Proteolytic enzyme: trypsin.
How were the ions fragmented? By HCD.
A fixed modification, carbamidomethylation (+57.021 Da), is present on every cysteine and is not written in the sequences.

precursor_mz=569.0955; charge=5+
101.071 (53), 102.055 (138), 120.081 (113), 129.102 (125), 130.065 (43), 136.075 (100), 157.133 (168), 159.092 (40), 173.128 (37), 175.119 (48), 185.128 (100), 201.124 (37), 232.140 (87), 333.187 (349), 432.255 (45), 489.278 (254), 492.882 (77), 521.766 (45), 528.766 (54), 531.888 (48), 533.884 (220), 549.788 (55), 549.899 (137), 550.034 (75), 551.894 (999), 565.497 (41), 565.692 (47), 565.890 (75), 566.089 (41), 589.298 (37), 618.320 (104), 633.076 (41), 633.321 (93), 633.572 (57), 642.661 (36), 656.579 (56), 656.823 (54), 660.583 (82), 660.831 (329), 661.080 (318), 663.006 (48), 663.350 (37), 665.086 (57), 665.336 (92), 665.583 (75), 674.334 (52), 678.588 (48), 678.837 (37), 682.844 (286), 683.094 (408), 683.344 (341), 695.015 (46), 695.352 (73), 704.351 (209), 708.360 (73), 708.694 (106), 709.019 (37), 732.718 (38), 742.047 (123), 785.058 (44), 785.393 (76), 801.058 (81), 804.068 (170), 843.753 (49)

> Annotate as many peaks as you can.
175.12 y1+ | 232.14 y2+ | 333.19 y3+ | 432.26 y4+ | 489.28 y5+ | 618.32 y6+ | 708.36 y17+++ | 801.06 y19+++ | 843.75 y20+++ | 185.13 b2+ | 704.35 b16+++ | 742.05 b17+++ | 785.06 b18+++ | 804.07 b19+++ | 157.13 a2+ | 565.69 precursor-NH3^5 | 101.07 Imm-Q | 102.06 Imm-E | 136.08 Imm-Y | 159.09 Imm-W | 565.89 precursor-NH3^5 isotope | 566.09 precursor-NH3^5 2nd isotope | 708.69 y17+++ isotope | 785.39 b18+++ isotope

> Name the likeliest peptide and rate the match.
LAQKYDHQREQELREWIEGVTGR (99%)

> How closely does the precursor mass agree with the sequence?
Against the calculated m/z of 569.0936, the error is +3.3 ppm.

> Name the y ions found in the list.
y1, y2, y3, y4, y5, y6, y17, y19 and y20.

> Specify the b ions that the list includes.
b2, b16, b17, b18 and b19.